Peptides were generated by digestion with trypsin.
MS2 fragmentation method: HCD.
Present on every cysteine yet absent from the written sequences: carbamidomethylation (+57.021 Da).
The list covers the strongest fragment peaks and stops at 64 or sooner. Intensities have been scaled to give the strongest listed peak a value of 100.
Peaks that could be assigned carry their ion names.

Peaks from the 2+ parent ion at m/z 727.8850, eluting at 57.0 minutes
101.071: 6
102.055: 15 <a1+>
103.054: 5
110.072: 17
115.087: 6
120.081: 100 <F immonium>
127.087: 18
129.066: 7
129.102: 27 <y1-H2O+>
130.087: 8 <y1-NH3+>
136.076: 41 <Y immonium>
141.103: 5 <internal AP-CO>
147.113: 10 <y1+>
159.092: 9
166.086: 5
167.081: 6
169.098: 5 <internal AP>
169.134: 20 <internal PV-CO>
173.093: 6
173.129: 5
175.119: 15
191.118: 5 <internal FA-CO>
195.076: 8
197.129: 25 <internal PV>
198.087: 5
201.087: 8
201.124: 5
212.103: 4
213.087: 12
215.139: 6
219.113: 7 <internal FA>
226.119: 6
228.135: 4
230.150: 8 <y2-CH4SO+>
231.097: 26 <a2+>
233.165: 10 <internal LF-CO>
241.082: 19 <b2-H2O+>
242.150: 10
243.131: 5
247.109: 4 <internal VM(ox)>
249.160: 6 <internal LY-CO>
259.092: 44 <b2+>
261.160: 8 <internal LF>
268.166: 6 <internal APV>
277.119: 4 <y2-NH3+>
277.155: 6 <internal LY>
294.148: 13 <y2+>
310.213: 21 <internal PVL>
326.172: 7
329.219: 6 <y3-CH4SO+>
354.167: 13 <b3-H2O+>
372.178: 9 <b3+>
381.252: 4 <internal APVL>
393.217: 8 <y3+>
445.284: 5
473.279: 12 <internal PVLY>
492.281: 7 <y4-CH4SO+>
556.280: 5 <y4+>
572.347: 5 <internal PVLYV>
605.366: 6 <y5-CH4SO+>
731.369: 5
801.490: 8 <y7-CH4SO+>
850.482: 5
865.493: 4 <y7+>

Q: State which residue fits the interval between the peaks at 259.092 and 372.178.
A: Subtraction gives 113.086, which matches the residue mass of leucine or isoleucine (L/I) (113.084).

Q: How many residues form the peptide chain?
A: 12 residues.

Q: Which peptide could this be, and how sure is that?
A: EELFAPVLYVM(ox)K (near certain)

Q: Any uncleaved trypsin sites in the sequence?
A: None present.

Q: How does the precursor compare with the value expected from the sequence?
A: Against the calculated m/z of 727.8836, the error is +1.9 ppm.